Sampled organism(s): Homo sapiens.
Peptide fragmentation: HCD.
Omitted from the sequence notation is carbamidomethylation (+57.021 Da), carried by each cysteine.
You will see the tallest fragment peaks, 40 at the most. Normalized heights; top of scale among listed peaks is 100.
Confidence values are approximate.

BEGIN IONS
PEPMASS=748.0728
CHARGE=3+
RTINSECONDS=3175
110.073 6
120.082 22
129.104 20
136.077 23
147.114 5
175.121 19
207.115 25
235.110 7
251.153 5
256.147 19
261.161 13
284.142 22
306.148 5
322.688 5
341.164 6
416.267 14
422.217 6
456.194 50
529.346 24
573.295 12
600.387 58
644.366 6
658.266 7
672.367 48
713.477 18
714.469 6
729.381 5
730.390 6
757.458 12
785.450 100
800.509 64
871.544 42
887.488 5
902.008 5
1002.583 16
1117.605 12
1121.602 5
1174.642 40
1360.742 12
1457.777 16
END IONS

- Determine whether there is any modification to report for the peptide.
  Modifications to report: none.

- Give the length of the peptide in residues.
  20 amino acid residues.

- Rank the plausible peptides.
  IHGHQVIPWGDMASLALLQR, 0.99

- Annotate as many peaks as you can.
  y1+ at 175.121, y3+ at 416.267, y4+ at 529.346, y5+ at 600.387, y6+ at 713.477, y7+ at 800.509, y8+ at 871.544, y9+ at 1002.583, y10+ at 1117.605, y11+ at 1174.642, y12+ at 1360.742, y13+ at 1457.777, y13++ at 729.381, b2+ at 251.153, b5+ at 573.295, b6+ at 672.367, b7+ at 785.450, a6+ at 644.366, a7+ at 757.458, internal-PW-CO at 256.147, internal-PW at 284.142, internal-PWG at 341.164, internal-GHQV at 422.217, internal-PWGD at 456.194, H immonium at 110.073